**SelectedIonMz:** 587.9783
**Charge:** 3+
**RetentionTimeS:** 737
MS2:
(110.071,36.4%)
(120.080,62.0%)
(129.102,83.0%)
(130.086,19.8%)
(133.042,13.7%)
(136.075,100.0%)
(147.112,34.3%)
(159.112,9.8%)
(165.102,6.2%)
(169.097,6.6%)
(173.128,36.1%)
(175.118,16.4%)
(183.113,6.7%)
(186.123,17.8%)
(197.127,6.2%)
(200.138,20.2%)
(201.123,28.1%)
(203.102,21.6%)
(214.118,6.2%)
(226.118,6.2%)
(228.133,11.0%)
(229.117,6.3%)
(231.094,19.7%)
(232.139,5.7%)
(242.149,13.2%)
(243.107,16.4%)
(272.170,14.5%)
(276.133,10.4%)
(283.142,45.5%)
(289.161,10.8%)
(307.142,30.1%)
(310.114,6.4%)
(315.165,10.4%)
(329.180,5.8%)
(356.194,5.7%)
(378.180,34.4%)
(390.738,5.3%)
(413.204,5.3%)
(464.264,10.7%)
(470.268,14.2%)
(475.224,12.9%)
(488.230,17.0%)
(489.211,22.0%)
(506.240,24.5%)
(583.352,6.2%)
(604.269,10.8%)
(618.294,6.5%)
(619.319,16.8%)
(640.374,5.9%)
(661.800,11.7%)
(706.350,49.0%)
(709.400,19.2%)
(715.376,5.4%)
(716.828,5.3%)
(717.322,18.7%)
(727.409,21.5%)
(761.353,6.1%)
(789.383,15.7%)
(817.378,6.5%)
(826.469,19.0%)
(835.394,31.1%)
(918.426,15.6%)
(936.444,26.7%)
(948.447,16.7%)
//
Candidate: KVNQIGSVTESLQAC(cam)K 0.50; alternatively KVNQIGSVTESIQAC(cam)K 0.50
These differ only by I and L, which have the same mass.
Precursor neutral mass: 1760.913 Da
Fragment matches, taking the likeliest candidate: 129.102 = y(1)-H2O; 130.086 = y(1)-NH3; 133.042 = immonium C(cam); 147.112 = y(1); 307.142 = y(2); 329.180 = int SLQ; 378.180 = y(3); 464.264 = b(9)++; 470.268 = b(4); 489.211 = y(4)-NH3; 506.240 = y(4); 583.352 = b(5); 619.319 = y(5); 640.374 = b(6); 706.350 = y(6); 709.400 = b(7)-H2O; 727.409 = b(7); 817.378 = y(7)-H2O; 826.469 = b(8); 835.394 = y(7); 918.426 = y(8)-H2O; 936.444 = y(8)

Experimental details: Source species: Homo sapiens. Synthetic kallikrein peptides and digested biological samples (seminal plasma, sweat) analysed on Q Exactive Plus; KLK4 immunoenrichment of seminal plasma. Precursor fragmentation: HCD.